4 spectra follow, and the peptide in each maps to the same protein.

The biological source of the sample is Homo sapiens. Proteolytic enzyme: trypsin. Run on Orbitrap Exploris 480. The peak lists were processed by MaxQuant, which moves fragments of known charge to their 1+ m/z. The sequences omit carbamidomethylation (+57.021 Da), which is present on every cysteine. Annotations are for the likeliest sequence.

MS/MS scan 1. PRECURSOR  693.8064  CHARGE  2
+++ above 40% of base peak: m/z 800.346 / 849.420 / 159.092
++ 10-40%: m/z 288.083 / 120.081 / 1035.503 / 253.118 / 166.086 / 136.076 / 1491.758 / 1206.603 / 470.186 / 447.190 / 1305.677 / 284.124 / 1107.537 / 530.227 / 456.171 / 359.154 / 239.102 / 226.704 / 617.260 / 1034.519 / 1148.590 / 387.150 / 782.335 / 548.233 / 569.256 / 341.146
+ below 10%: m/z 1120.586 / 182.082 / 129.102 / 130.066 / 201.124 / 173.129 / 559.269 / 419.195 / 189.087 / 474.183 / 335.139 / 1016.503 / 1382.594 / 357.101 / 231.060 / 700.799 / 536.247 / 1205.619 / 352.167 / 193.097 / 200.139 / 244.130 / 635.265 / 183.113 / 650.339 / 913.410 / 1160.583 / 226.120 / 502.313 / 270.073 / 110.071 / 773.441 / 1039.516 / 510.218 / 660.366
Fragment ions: y7 (800.346), b3 (288.083), immonium F (120.081), y2 (253.118), y1 (166.086), immonium Y (136.076), internal-PGEY (447.190), internal-PGE (284.124), b5-H2O (456.171), a4 (359.154), b4 (387.150), y7-H2O (782.335), internal-PGEYT (548.233), b6-H2O (569.256), b5 (474.183), b2 (231.060), internal-GVS (244.130), internal-PGEYTS (635.265), internal-GVS-H2O (226.120), b3-H2O (270.073)
Interpretation: DDGVSIPGEYTSF
ID confidence: 0.99

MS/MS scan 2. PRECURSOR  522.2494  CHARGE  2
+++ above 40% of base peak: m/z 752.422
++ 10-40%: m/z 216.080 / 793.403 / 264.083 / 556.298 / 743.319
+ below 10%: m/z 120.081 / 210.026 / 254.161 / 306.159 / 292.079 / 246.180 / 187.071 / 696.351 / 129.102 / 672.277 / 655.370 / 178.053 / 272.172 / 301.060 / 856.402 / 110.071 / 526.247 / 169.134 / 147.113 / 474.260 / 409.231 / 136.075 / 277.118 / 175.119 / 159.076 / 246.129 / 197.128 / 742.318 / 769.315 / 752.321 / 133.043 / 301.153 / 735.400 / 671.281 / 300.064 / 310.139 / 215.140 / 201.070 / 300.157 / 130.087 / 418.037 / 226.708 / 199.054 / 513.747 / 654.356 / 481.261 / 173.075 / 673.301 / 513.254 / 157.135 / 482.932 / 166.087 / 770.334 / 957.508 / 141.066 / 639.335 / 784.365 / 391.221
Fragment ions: y6 (752.422), a2 (264.083), y4 (556.298), immonium F (120.081), y2-H2O (254.161), b2 (292.079), y5 (655.370), y2 (272.172), immonium H (110.071), internal-PV-CO (169.134), y3 (409.231), y1 (175.119), internal-PV (197.128), a1 (133.043), y6-NH3 (735.400), y3-H2O (391.221)
Interpretation: CMPVFHPR
ID confidence: 0.99

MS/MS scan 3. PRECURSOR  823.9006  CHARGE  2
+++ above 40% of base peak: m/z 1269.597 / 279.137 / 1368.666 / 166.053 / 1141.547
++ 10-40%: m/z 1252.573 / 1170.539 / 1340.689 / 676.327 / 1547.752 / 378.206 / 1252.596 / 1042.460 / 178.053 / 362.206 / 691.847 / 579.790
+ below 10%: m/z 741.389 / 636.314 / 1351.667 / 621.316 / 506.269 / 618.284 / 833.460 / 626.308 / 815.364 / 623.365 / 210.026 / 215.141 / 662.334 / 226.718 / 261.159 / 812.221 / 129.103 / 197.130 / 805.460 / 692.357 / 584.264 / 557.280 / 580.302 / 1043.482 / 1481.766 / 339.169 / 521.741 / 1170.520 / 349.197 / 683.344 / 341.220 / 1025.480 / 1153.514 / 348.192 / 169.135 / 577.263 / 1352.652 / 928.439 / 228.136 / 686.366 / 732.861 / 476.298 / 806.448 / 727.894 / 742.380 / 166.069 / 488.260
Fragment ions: b11 (1269.597), y2 (279.137), b12 (1368.666), y1 (166.053), b10 (1141.547), b11-NH3 (1252.573), b12-NH3^2+ (676.327), y13 (1547.752), y3 (378.206), b9 (1042.460), b13^2+ (741.389), b12-NH3 (1351.667), y4 (506.269), b11-H2O^2+ (626.308), y2-CH4SO (215.141), b2 (197.130), b5 (584.264), b13 (1481.766), b9^2+ (521.741), internal-QVL (341.220), a2 (169.135), b8 (928.439), internal-VQ (228.136), b13-NH3^2+ (732.861), y4-H2O (488.260)
Interpretation: VPEEEKDTNVQVLM[+15.9949]
ID confidence: 0.99

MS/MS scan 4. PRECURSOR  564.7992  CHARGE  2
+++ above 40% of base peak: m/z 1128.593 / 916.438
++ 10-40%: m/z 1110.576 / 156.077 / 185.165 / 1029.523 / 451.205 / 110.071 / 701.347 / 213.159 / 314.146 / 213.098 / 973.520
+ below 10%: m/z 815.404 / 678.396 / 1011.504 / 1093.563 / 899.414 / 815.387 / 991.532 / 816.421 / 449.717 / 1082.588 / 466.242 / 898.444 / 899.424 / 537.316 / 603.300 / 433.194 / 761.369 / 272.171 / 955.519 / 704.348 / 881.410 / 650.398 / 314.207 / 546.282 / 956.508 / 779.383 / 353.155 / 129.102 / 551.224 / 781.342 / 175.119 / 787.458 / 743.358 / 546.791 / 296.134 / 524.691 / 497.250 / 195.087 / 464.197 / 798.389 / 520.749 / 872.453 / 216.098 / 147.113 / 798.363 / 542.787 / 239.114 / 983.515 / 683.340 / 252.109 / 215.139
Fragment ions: parent (1128.593), y8 (916.438), y1 (156.077), a2 (185.165), y9 (1029.523), y4 (451.205), immonium H (110.071), y6 (701.347), b2 (213.159), y3 (314.146), y2 (213.098), b9 (973.520), b6 (678.396), y9-H2O (1011.504), y8-NH3 (899.414), y7 (815.387), y8-H2O^2+ (449.717), internal-LTNH (466.242), y4-H2O (433.194), b9-H2O (955.519), a6 (650.398), b3 (314.207), y5-H2O (546.282), internal-TNH (353.155), y3-H2O (296.134), y2-H2O (195.087), internal-TN (216.098), y7-NH3 (798.363), internal-HT (239.114), y6-H2O (683.340), internal-NH (252.109), internal-LT (215.139)
Interpretation: VLTNHIHTGH
ID confidence: 0.99

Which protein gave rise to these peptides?
Protein arginine N-methyltransferase 5 (PRMT5, O14744).

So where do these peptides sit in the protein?
CMPVFHPR (42-49), VLTNHIHTGH (137-146), VPEEEKDTNVQVLM (349-362), DDGVSIPGEYTSF (459-471).

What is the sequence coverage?
45 of 637 residues (7%).